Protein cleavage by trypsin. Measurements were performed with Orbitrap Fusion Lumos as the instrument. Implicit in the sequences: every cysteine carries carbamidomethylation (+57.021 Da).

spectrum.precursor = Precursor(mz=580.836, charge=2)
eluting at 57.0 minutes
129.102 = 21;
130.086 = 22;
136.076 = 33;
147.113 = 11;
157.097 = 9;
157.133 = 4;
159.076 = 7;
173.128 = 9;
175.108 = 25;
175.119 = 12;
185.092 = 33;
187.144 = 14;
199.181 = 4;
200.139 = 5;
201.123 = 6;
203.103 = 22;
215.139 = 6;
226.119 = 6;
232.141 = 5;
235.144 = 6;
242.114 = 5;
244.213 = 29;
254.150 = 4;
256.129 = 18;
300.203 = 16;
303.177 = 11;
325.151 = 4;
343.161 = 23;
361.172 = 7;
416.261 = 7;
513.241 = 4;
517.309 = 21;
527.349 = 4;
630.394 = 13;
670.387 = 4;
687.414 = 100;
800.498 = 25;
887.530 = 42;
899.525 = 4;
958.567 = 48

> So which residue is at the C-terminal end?
It is arginine (R).

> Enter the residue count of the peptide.
12 residues in total.

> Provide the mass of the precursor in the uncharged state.
The expression (m/z − 1.00728) × 2 evaluates to 1159.657 Da.

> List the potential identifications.
TTASIGLTLAGR [almost certain]

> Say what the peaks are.
687.414 is y7, 958.567 is y10, 887.530 is y9, 185.092 is b2-H2O, 800.498 is y8, 175.108 is a2, 343.161 is b4-H2O, 203.103 is b2, 517.309 is y5, 256.129 is b3-H2O, 187.144 is int. LT-CO, 630.394 is y6, 175.119 is y1, 303.177 is y3, 173.128 is int. SI-CO, 159.076 is int. AS, 416.261 is y4, 361.172 is b4, 215.139 is int. LT, 201.123 is int. SI, 232.141 is y2, 670.387 is y7-NH3

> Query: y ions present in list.
y1, y2, y3, y4, y5, y6, y7, y8, y9 and y10.

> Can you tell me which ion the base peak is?
m/z 687.414 = y7; the last 7 residues (GLTLAGR), charge 1+.

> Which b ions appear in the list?
b2 and b4.